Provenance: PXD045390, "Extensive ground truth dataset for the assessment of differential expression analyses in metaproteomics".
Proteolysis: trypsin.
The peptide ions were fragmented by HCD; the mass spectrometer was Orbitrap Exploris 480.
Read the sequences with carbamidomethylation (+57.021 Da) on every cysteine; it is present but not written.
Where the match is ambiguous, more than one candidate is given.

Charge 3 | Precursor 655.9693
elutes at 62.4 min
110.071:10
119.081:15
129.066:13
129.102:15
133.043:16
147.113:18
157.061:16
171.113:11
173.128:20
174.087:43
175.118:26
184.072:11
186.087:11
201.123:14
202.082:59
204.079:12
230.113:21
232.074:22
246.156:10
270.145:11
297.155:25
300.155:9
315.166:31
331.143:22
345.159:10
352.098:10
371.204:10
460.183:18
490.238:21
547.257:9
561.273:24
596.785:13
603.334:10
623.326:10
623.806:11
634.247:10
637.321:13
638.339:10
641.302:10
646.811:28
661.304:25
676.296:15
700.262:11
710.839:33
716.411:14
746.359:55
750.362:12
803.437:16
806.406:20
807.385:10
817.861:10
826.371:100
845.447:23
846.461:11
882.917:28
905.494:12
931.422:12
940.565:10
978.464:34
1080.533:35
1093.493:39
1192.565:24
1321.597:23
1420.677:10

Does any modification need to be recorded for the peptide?
No modification to report.

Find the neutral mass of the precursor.
First m/z − 1.00728, then × 3: 1964.886 Da.

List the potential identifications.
{"NSICAVEVDGDTCRLEK": 0.99}

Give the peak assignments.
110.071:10 ?
119.081:15 ?
129.066:13 ?
129.102:15 y1-H2O
133.043:16 Imm-C(cam)
147.113:18 y1
157.061:16 ?
171.113:11 AV internal
173.128:20 SI-CO internal
174.087:43 a2
175.118:26 ?
184.072:11 b2-H2O
186.087:11 ?
201.123:14 SI internal
202.082:59 b2
204.079:12 CA-CO internal
230.113:21 ?
232.074:22 CA internal
246.156:10 ?
270.145:11 ?
297.155:25 b3-H2O
300.155:9 AVE internal
315.166:31 b3
331.143:22 CAV internal
345.159:10 ICA internal
352.098:10 ?
371.204:10 ?
460.183:18 CAVE internal
490.238:21 ?
547.257:9 y9 2+
561.273:24 ?
596.785:13 y10 2+
603.334:10 ?
623.326:10 ?
623.806:11 ?
634.247:10 ?
637.321:13 ?
638.339:10 ?
641.302:10 ?
646.811:28 ?
661.304:25 y11 2+
676.296:15 ?
700.262:11 ?
710.839:33 y12 2+
716.411:14 ?
746.359:55 y13 2+
750.362:12 ?
803.437:16 ?
806.406:20 ?
807.385:10 ?
817.861:10 y14-NH3 2+
826.371:100 y14 2+
845.447:23 ?
846.461:11 ?
882.917:28 y15 2+
905.494:12 ?
931.422:12 ?
940.565:10 ?
978.464:34 y8
1080.533:35 ?
1093.493:39 y9
1192.565:24 y10
1321.597:23 y11
1420.677:10 y12